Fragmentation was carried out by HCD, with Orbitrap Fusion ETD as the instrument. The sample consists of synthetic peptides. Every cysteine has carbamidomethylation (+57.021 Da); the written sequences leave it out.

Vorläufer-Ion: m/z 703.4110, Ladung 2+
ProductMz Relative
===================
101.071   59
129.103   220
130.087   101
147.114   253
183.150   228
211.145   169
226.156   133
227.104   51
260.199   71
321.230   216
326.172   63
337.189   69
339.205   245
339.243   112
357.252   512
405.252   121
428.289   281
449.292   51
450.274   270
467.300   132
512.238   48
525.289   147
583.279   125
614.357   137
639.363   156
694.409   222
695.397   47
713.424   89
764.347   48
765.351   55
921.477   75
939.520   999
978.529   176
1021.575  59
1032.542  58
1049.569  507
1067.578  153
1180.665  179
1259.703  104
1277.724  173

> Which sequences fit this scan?
KPLQPEVGEAPLK (99%)

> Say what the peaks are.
{"Imm-Q": 101.071, "y1-H2O": 129.103, "y1-NH3": 130.087, "y1": 147.114, "int(PL-CO)": 183.150, "int(PL)": 211.145, "b2": 226.156, "int(PE)": 227.104, "y2": 260.199, "b3-H2O": 321.230, "int(PEV)": 326.172, "int(PLQ)": 339.205, "b3": 339.243, "y3": 357.252, "y4": 428.289, "b4-H2O": 449.292, "b4-NH3": 450.274, "b4": 467.300, "int(PEVGE)": 512.238, "b10²⁺": 525.289, "int(PEVGEA)": 583.279, "y6": 614.357, "y12²⁺": 639.363, "parent-H2O²⁺": 694.409, "y7": 713.424, "y9": 939.520, "b9": 978.529, "a10": 1021.575, "b10-NH3": 1032.542, "b10": 1049.569, "y10": 1067.578, "y11": 1180.665, "b12": 1259.703, "y12": 1277.724}

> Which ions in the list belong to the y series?
y1, y2, y3, y4, y6, y7, y9, y10, y11 and y12.